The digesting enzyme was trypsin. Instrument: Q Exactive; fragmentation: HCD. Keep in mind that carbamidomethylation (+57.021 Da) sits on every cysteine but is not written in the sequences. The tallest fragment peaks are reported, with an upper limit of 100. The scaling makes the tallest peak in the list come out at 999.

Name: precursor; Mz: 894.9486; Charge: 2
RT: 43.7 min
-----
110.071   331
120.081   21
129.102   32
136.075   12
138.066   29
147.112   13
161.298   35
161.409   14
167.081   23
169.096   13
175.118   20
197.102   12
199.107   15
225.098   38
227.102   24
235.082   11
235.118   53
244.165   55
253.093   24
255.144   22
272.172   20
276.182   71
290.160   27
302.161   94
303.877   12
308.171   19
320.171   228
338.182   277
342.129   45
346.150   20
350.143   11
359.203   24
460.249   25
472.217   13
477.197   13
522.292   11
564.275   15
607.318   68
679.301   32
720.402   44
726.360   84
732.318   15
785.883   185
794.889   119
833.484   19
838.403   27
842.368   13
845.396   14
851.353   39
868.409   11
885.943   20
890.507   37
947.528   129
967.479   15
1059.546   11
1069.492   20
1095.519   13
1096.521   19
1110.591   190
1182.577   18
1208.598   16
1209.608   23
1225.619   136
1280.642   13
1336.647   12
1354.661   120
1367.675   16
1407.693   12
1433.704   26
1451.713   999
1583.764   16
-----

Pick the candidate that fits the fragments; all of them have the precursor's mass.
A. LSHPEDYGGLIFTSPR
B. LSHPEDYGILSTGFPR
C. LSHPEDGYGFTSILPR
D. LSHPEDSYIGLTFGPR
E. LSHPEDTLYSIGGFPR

It's A: LSHPEDYGGLIFTSPR.

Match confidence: firm
Peaks accounted for: 175.12: y1+, 272.17: y2+, 359.20: y3+, 460.25: y4+, 607.32: y5+, 720.40: y6+, 833.48: y7+, 890.51: y8+, 947.53: y9+, 1110.59: y10+, 1225.62: y11+, 1354.66: y12+, 1451.71: y13+, 726.36: y13++, 794.89: y14++, 838.40: y15++, 338.18: b3+, 564.28: b5+, 679.30: b6+, 842.37: b7+, 1069.49: b10+, 1182.58: b11+, 255.14: y2-NH3+, 1208.60: y11-NH3+, 1336.65: y12-H2O+, 1433.70: y13-H2O+, 785.88: y14-H2O++, 320.17: b3-H2O+, 885.94: parent-H2O++, 197.10: int(SH-CO), 199.11: int(PE-CO), 225.10: int(SH), 227.10: int(PE), 235.12: int(HP), 342.13: int(PED), 110.07: H immonium, 120.08: F immonium, 136.08: Y immonium, 1209.61: y11-NH3+ isotope